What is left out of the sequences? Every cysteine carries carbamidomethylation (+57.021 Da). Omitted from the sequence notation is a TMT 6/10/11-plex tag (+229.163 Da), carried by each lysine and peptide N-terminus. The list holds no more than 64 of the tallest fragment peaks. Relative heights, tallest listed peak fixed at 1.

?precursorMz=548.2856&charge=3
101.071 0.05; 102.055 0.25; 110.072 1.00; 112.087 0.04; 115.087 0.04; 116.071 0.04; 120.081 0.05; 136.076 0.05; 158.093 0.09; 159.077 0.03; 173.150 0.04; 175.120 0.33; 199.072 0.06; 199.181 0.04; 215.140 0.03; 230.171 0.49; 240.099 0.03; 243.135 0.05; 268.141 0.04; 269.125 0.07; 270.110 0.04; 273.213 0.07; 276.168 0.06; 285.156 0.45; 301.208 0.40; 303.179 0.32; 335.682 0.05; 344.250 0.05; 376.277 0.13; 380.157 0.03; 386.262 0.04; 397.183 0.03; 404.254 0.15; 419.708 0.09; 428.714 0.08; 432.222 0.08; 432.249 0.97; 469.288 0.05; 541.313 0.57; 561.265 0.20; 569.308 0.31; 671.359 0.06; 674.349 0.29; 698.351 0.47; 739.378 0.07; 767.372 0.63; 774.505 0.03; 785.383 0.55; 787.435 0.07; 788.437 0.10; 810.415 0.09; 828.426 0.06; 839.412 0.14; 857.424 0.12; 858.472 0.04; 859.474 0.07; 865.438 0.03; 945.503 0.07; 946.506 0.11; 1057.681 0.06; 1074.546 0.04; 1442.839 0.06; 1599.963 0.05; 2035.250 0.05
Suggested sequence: AMHESALLEEQR
Chance of being right: 0.99
Modified residues: only the fixed ones
Precursor mass error: +0.1 ppm
Cleavages seen: 11 of 11
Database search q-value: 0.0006
Protein's organism: Homo sapiens
Neutral mass: 1641.835 Da
Residues the ladder does not order: none
Identified fragments:
175.120	y1
303.179	y2
432.222	y3
561.265	y4
674.349	y5
787.435	y6
858.472	y7
945.503	y8
1074.546	y9
301.208	b1
432.249	b2
569.308	b3
285.156	b3 2+
698.351	b4
785.383	b5
428.714	b6 2+
158.093	y1-NH3
767.372	b5-H2O
419.708	b6-H2O 2+
273.213	a1
404.254	a2
541.313	a3
159.077	int. SA
215.140	int. LE-CO
243.135	int. LE
101.071	imm. Q
102.055	imm. E
110.072	imm. H
112.087	imm. R-NH3
230.171	tag ion

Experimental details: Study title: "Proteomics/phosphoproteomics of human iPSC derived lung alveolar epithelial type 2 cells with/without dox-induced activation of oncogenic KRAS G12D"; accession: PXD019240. The biological material was derived from Homo sapiens. Sample conditions: strain: iPSC line with NKX2-1 GFP and SFTPC tdTomato reporters; material: iPSC-derived alveolar epithelial type 2 cells; genotype: doxycycline-inducible KRAS G12D in AAVS1; extract: whole proteome; tmt mix: doxycycline vs vehicle. Digestion protease: trypsin. Instrument for these spectra: Q Exactive HF-X. Multiply charged fragments may be listed at their singly charged m/z, since the data were charge-deconvoluted.